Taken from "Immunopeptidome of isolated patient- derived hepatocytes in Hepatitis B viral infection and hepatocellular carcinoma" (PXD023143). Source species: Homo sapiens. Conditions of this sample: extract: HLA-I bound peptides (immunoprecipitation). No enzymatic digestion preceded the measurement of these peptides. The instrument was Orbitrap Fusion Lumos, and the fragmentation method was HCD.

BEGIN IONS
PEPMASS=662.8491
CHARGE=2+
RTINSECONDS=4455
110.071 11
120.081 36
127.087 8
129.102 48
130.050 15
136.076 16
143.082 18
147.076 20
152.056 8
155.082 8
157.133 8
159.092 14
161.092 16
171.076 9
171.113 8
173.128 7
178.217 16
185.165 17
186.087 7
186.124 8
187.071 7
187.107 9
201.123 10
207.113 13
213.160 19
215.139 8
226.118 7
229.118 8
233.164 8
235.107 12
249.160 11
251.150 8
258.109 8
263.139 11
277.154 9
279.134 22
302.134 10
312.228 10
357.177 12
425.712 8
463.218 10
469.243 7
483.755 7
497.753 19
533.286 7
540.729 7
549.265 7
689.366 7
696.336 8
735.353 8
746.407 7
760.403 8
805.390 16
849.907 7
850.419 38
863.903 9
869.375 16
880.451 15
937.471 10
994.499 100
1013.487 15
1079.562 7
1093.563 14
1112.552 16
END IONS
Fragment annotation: 161.092 y2 +AA | 235.107 b2 +SF | 549.265 b5 +AKD | 696.336 b6 +F | 880.451 b8 +LA | 937.471 b9 +G | 469.243 b9++ | 994.499 b10 +G | 497.753 b10++ | 1093.563 b11 +V | 143.082 y2-H2O | 207.113 a2 | 186.087 int AGG | 120.081 F immonium
Proposed peptide: SFAKDFLAGGVAAA
Conf.: very high
Precursor error: +1.0 ppm
Share of listed intensity explained: 32%
Organism: Homo sapiens
Precursor neutral mass: 1323.684 Da
Order taken from the database: S1-F2, A3-D5, L7-A8